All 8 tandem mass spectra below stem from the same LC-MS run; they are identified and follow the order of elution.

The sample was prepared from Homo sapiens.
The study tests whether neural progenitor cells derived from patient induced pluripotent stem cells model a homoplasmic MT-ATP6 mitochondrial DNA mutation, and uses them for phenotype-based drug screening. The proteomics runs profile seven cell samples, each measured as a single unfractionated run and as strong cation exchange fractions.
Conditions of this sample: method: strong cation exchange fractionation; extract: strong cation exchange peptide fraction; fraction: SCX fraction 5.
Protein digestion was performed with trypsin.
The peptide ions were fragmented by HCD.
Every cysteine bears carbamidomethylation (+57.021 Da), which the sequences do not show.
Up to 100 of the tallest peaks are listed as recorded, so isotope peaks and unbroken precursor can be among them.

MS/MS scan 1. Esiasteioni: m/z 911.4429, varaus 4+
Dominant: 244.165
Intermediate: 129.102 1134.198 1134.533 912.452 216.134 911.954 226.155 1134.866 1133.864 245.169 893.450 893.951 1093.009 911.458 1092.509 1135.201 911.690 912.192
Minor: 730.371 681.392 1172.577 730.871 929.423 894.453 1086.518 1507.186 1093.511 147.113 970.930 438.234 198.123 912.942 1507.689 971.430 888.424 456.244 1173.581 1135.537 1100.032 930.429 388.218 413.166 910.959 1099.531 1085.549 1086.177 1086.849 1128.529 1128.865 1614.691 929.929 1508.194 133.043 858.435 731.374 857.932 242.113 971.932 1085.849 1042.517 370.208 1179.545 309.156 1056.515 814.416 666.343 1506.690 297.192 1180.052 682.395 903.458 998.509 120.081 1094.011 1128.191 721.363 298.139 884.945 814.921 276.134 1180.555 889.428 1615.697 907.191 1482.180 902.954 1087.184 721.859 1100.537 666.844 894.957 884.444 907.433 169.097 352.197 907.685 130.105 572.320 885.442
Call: ATSKPMGGSAPAKFQPASAPAEDCISSSTEPKPDPK, 99%
Ion assignments: 147.113: y1; 244.165: y2; 456.244: y4; 681.392: y6; 998.509: y9; 1085.549: y10; 1172.577: y11; 929.423: y17²⁺; 1092.509: y21²⁺; 1085.849: y32³⁺; 388.218: b4; 888.424: b10; 1056.515: b12; 666.343: b14²⁺; 730.371: b15²⁺; 814.416: b17²⁺; 857.932: b18²⁺; 893.450: b19²⁺; 1099.531: b23²⁺; 1179.545: b24²⁺; 1133.864: b34³⁺; 129.102: y1-H2O; 226.155: y2-H2O; 438.234: y4-H2O; 242.113: b3-H2O; 370.208: b4-H2O; 721.363: b15-H2O²⁺; 884.444: b19-H2O²⁺; 884.945: b19-NH3²⁺; 907.191: prec-NH3⁴⁺; 169.097: int AP; 198.123: int SK-H2O; 216.134: int SK; 276.134: int FQ; 297.192: int PAK; 298.139: int PAE; 413.166: int PAED; 572.320: int PAKFQ; 120.081: imm. F; 133.043: imm. C(cam); 130.105: y1-H2O M+1; 245.169: y2 M+1; 666.844: b14²⁺ M+1; 682.395: y6 M+1; 721.859: b15-H2O²⁺ M+1; 730.871: b15²⁺ M+1; 731.374: b15²⁺ M+2; 814.921: b17²⁺ M+1; 858.435: b18²⁺ M+1; 885.442: b19-NH3²⁺ M+1; 889.428: b10 M+1; 893.951: b19²⁺ M+1; 894.453: b19²⁺ M+2; 894.957: b19²⁺ M+3; 929.929: y17²⁺ M+1; 930.429: y17²⁺ M+2; 1086.177: y32³⁺ M+1; 1086.518: y32³⁺ M+2; 1086.849: y32³⁺ M+3; 1093.009: y21²⁺ M+1; 1093.511: y21²⁺ M+2; 1094.011: y21²⁺ M+3; 1100.032: b23²⁺ M+1; 1100.537: b23²⁺ M+2; 1134.198: b34³⁺ M+1; 1134.533: b34³⁺ M+2; 1134.866: b34³⁺ M+3; 1173.581: y11 M+1; 1180.052: b24²⁺ M+1; 1180.555: b24²⁺ M+2

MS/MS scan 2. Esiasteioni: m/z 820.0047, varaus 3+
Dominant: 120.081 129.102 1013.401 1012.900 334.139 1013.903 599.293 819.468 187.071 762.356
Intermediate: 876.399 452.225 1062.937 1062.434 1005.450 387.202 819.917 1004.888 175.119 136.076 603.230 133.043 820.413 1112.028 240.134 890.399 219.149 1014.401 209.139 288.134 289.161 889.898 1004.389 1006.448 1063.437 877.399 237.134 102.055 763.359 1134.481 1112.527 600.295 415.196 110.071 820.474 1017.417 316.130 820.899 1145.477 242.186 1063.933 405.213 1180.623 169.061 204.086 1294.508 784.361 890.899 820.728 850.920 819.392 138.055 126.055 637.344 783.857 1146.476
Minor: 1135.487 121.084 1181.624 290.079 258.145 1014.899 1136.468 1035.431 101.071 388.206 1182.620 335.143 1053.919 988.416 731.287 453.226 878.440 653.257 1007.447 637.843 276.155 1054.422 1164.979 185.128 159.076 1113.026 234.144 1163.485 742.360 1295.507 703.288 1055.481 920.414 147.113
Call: EGFVGNRCDQCEENYFYNR as its M+1 isotope, 90%
Ion assignments: 175.119: y1; 289.161: y2; 452.225: y3; 599.293: y4; 762.356: y5; 876.399: y6; 1005.450: y7; 1134.481: y8; 1294.508: y9; 1012.900: y15²⁺; 1062.434: y16²⁺; 187.071: b2; 334.139: b3; 1035.431: b9; 1163.485: b10; 988.416: y7-NH3; 1004.389: y15-NH3²⁺; 1053.919: y16-NH3²⁺; 169.061: b2-H2O; 316.130: b3-H2O; 415.196: b4-H2O; 742.360: b7-H2O; 1017.417: b9-H2O; 1145.477: b10-H2O; 653.257: b11-H2O²⁺; 102.055: a1; 159.076: a2; 1135.487: a10; 290.079: int CE; 101.071: imm. Q; 120.081: imm. F; 133.043: imm. C(cam); 136.076: imm. Y; 121.084: imm. F M+1; 335.143: b3 M+1; 453.226: y3 M+1; 600.295: y4 M+1; 763.359: y5 M+1; 877.399: y6 M+1; 1004.888: y15-NH3²⁺ M+1; 1006.448: y7 M+1; 1007.447: y7 M+2; 1013.401: y15²⁺ M+1; 1013.903: y15²⁺ M+2; 1014.401: y15²⁺ M+3; 1054.422: y16-NH3²⁺ M+1; 1062.937: y16²⁺ M+1; 1063.437: y16²⁺ M+2; 1063.933: y16²⁺ M+3; 1146.476: b10-H2O M+1; 1295.507: y9 M+1

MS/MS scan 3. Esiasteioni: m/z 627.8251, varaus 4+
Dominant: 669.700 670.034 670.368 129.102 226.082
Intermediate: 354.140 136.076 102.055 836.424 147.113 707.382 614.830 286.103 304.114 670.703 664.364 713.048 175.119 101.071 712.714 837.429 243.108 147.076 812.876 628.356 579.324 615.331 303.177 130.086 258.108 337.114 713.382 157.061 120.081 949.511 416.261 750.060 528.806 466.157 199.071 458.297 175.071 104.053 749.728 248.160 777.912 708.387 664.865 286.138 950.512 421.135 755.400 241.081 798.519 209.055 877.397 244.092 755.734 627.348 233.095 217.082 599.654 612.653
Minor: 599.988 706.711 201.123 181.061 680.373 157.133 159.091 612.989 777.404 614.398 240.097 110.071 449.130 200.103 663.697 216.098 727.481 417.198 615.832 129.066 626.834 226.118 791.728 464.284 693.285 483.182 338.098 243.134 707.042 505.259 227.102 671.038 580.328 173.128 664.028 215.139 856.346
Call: ENQEPLRSPEVGDEEALRPLTK as its M+1 isotope, 90%
Ion assignments: 147.113: y1; 248.160: y2; 458.297: y4; 614.398: y5; 727.481: y6; 798.519: y7; 464.284: y8²⁺; 528.806: y9²⁺; 614.830: y11²⁺; 664.364: y12²⁺; 599.654: y16³⁺; 669.700: y18³⁺; 712.714: y19³⁺; 755.400: y20³⁺; 244.092: b2; 129.102: y1-H2O; 130.086: y1-NH3; 226.082: b2-H2O; 354.140: b3-H2O; 483.182: b4-H2O; 102.055: a1; 216.098: a2; 836.424: prec³⁺; 286.138: int EVG; 680.373: int PLRSPE; 101.071: imm. Q; 599.988: y16³⁺ M+1; 615.331: y11²⁺ M+1; 615.832: y11²⁺ M+2; 664.865: y12²⁺ M+1; 670.034: y18³⁺ M+1; 670.368: y18³⁺ M+2; 670.703: y18³⁺ M+3; 713.048: y19³⁺ M+1; 713.382: y19³⁺ M+2; 755.734: y20³⁺ M+1

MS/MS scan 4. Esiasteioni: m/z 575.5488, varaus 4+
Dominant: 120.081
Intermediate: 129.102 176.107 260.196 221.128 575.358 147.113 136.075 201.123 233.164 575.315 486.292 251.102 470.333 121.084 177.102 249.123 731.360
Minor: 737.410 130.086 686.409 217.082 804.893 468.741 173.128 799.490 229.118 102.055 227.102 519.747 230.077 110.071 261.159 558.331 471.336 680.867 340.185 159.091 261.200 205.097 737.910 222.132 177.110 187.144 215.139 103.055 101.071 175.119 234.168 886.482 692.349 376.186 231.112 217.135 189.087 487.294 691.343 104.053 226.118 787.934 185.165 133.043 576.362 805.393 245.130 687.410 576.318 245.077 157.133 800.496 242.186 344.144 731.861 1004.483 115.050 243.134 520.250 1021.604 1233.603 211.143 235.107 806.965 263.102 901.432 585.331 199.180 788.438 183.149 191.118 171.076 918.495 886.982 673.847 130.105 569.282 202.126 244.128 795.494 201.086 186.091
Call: FTDYCDLNKDKVISLPELK as its M+1 isotope, 90%
Ion assignments: 147.113: y1; 260.196: y2; 486.292: y4; 686.409: y6; 799.490: y7; 886.482: y15²⁺; 249.123: b2; 129.102: y1-H2O; 130.086: y1-NH3; 242.186: y2-H2O; 231.112: b2-H2O; 221.128: a2; 340.185: int LPE; 102.055: imm. E; 120.081: imm. F; 133.043: imm. C(cam); 136.075: imm. Y; 121.084: imm. F M+1; 130.105: y1-H2O M+1; 222.132: a2 M+1; 261.200: y2 M+1; 487.294: y4 M+1; 687.410: y6 M+1; 800.496: y7 M+1; 886.982: y15²⁺ M+1

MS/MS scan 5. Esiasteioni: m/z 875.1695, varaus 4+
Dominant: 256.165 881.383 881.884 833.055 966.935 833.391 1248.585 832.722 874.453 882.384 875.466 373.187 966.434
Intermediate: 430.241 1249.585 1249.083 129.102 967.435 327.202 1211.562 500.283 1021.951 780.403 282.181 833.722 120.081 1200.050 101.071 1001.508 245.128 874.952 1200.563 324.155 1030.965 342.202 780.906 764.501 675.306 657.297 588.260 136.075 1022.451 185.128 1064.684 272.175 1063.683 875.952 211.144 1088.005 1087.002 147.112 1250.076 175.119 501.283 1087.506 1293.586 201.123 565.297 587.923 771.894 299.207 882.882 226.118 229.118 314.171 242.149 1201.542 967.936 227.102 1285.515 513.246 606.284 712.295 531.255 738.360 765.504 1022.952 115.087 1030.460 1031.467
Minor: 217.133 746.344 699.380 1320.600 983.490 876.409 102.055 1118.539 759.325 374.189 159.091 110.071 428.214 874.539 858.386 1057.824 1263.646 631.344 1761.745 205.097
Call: AAIAPFQSAGSPPELQGLPELHEECEGNHPSAR as its M+1 isotope, 90%
Ion assignments: 175.119: y1; 430.241: y4; 738.360: y7; 1285.515: y11; 1761.745: y15; 881.383: y15²⁺; 587.923: y15³⁺; 966.434: y17²⁺; 1030.460: y18²⁺; 1087.002: y19²⁺; 1200.050: y21²⁺; 1248.585: y22²⁺; 832.722: y22³⁺; 1320.600: y24²⁺; 256.165: b3; 327.202: b4; 699.380: b7; 1001.508: b11; 759.325: y13-H2O²⁺; 1021.951: y18-NH3²⁺; 983.490: b11-H2O; 115.087: a2; 299.207: a4; 185.128: int AI; 211.144: int LP; 217.133: int PF-CO; 227.102: int PE; 242.149: int LQ; 245.128: int PF; 282.181: int IAP; 324.155: int PPE; 373.187: int PFQ; 428.214: int ELQG; 531.255: int PFQSA; 565.297: int PPELQ; 606.284: int PELHE; 101.071: imm. Q; 102.055: imm. E; 110.071: imm. H; 120.081: imm. F; 374.189: int PFQ M+1; 588.260: y15³⁺ M+1; 833.055: y22³⁺ M+1; 833.391: y22³⁺ M+2; 833.722: y22³⁺ M+3; 881.884: y15²⁺ M+1; 882.384: y15²⁺ M+2; 882.882: y15²⁺ M+3; 966.935: y17²⁺ M+1; 967.435: y17²⁺ M+2; 967.936: y17²⁺ M+3; 1022.451: y18-NH3²⁺ M+1; 1022.952: y18-NH3²⁺ M+2; 1030.965: y18²⁺ M+1; 1031.467: y18²⁺ M+2; 1087.506: y19²⁺ M+1; 1088.005: y19²⁺ M+2; 1249.083: y22²⁺ M+1; 1249.585: y22²⁺ M+2

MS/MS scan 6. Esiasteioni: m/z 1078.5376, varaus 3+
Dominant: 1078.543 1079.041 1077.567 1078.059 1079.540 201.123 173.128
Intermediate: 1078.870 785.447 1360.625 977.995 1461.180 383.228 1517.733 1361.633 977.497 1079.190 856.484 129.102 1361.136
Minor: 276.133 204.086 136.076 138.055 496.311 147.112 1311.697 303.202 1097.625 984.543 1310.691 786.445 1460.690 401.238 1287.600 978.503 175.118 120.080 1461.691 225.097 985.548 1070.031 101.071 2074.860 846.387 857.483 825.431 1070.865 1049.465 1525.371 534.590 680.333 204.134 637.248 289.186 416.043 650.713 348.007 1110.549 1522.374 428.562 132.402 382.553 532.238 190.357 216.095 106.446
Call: TVLSLFDEEEDKMEDQNIIQAPQKEVGK, 90%
Ion assignments: 147.112: y1; 204.134: y2; 303.202: y3; 785.447: y7; 856.484: y8; 984.543: y9; 1097.625: y10; 1360.625: y23²⁺; 1460.690: y25²⁺; 201.123: b2; 401.238: b4; 129.102: y1-H2O; 383.228: b4-H2O; 496.311: b5-H2O; 173.128: a2; 101.071: imm. Q; 120.080: imm. F; 786.445: y7 M+1; 857.483: y8 M+1; 985.548: y9 M+1; 1361.136: y23²⁺ M+1; 1361.633: y23²⁺ M+2; 1461.180: y25²⁺ M+1; 1461.691: y25²⁺ M+2

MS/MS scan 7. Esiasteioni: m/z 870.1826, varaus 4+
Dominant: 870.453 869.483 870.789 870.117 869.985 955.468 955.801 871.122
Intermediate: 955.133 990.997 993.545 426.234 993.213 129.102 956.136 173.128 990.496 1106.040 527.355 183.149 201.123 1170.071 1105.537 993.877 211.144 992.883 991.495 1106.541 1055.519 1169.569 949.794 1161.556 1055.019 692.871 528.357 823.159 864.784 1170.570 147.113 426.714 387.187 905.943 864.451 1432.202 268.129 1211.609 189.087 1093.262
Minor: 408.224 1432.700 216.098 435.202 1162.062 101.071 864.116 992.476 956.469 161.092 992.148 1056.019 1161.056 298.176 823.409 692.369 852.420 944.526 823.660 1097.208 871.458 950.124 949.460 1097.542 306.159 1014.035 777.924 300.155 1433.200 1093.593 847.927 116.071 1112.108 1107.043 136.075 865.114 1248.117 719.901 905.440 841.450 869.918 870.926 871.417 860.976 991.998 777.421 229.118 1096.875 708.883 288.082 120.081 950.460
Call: STPLSQPSANGVQTEGLDYDRLKQDILDEMR as its M+1 isotope, 90%
Ion assignments: 306.159: y2; 435.202: y3; 708.883: y11²⁺; 847.927: y13²⁺; 905.440: y14²⁺; 990.496: y16²⁺; 1055.019: y17²⁺; 1105.537: y18²⁺; 1169.569: y19²⁺; 1432.202: y25²⁺; 955.133: y25³⁺; 1096.875: y29³⁺; 189.087: b2; 1161.056: y19-NH3²⁺; 268.129: b3-H2O; 161.092: a2; 298.176: int PLS; 300.155: int EGL; 426.234: int PLSQ; 101.071: imm. Q; 136.075: imm. Y; 905.943: y14²⁺ M+1; 955.468: y25³⁺ M+1; 955.801: y25³⁺ M+2; 956.136: y25³⁺ M+3; 990.997: y16²⁺ M+1; 991.495: y16²⁺ M+2; 991.998: y16²⁺ M+3; 1055.519: y17²⁺ M+1; 1056.019: y17²⁺ M+2; 1097.208: y29³⁺ M+1; 1097.542: y29³⁺ M+2; 1106.040: y18²⁺ M+1; 1106.541: y18²⁺ M+2; 1107.043: y18²⁺ M+3; 1161.556: y19-NH3²⁺ M+1; 1162.062: y19-NH3²⁺ M+2; 1170.071: y19²⁺ M+1; 1170.570: y19²⁺ M+2; 1432.700: y25²⁺ M+1; 1433.200: y25²⁺ M+2

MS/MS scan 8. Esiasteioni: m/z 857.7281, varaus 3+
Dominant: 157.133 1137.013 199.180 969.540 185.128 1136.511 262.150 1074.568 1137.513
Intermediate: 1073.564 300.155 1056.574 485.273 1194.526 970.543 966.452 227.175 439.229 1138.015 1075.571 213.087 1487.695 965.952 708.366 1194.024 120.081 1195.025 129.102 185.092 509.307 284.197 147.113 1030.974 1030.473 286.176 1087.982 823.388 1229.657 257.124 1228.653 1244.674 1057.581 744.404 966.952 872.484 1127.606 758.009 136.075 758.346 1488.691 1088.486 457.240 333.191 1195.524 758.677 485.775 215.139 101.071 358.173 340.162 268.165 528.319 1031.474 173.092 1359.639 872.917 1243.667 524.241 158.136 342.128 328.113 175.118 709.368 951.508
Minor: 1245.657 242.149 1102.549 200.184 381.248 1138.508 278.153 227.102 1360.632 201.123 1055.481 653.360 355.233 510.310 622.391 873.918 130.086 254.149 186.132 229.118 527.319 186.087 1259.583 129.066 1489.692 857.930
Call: AIDPDEGEAGRLEYTMDALFDSR, 99%
Ion assignments: 175.118: y1; 262.150: y2; 524.241: y4; 708.366: y6; 823.388: y7; 1055.481: y9; 872.917: y15²⁺; 965.952: y17²⁺; 1030.473: y18²⁺; 1087.982: y19²⁺; 1136.511: y20²⁺; 758.009: y20³⁺; 1194.024: y21²⁺; 185.128: b2; 300.155: b3; 157.133: a2; 328.113: int DPD; 342.128: int PDE; 120.081: imm. F; 136.075: imm. Y; 158.136: a2 M+1; 186.132: b2 M+1; 709.368: y6 M+1; 758.346: y20³⁺ M+1; 758.677: y20³⁺ M+2; 966.452: y17²⁺ M+1; 966.952: y17²⁺ M+2; 1030.974: y18²⁺ M+1; 1031.474: y18²⁺ M+2; 1088.486: y19²⁺ M+1; 1137.013: y20²⁺ M+1; 1137.513: y20²⁺ M+2; 1138.015: y20²⁺ M+3; 1194.526: y21²⁺ M+1; 1195.025: y21²⁺ M+2; 1195.524: y21²⁺ M+3